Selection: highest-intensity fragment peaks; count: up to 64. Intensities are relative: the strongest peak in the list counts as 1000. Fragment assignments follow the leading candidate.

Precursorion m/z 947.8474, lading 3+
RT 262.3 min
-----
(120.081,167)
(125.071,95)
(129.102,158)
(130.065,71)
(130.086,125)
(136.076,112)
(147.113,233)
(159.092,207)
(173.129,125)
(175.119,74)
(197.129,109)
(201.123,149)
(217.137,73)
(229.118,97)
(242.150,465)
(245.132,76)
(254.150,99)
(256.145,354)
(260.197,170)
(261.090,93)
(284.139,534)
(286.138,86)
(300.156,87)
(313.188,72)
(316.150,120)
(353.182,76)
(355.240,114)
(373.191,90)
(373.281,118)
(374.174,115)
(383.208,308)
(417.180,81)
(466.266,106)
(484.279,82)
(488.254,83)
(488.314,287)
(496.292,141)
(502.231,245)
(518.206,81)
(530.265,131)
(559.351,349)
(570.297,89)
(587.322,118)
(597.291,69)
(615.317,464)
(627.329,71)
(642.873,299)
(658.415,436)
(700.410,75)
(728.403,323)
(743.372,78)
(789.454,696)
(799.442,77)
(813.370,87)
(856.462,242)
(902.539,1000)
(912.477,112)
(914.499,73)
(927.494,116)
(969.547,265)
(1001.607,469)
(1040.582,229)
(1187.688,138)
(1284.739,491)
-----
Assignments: 147.113 [y_1 +K]; 260.197 [y_2 +L]; 373.281 [y_3 +I]; 559.351 [y_5 +AD]; 658.415 [y_6 +V]; 789.454 [y_7 +M]; 902.539 [y_8 +L]; 1001.607 [y_9 +V]; 1187.688 [y_10 +W]; 1284.739 [y_11 +P]; 642.873 [y_11 2+]; 242.150 [b_3 +GAL]; 373.191 [b_4 +M]; 502.231 [b_5 +E]; 615.317 [b_6 +I]; 728.403 [b_7 +I]; 856.462 [b_8 +Q]; 969.547 [b_9 +L]; 1040.582 [b_10 +A]; 129.102 [y_1-H2O]; 130.086 [y_1-NH3]; 587.322 [a_6]; 700.410 [a_7]; 173.129 [int. SL-CO]; 201.123 [int. SL]; 217.137 [int. LM-CO]; 229.118 [int. LD]; 245.132 [int. LM]; 256.145 [int. PW-CO]; 261.090 [int. ME]; 284.139 [int. PW]; 286.138 [int. VAD]; 300.156 [int. ADI]; 313.188 [int. QLA]; 316.150 [int. SLD]; 374.174 [int. LME]; 383.208 [int. PWV]; 417.180 [int. MVAD]; 484.279 [int. EIIQ]; 496.292 [int. PWVL]; 627.329 [int. PWVLM]; 159.092 [imm W]
Best match: GALMEIIQLASLDSDPWVLMVADILK [99%]
Modifications: none | Molecular formula: C129H213N29O38S2 | Calculated mass: 2840.5068 Da | Intensity explained: 81% | Bonds covered: 18 of 25 | From protein: Negative elongation factor A (NELFA, Q9H3P2) | Location: 73-98 | Species: Homo sapiens | Neutral mass: 2840.520 Da | Order taken from the database: G1-L3, S11-D15, A22-D23

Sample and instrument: The biological source of the sample is Homo sapiens. Sample conditions: material: cell line; strain: SNU119. The sample was digested using trypsin. Which fragmentation method? HCD.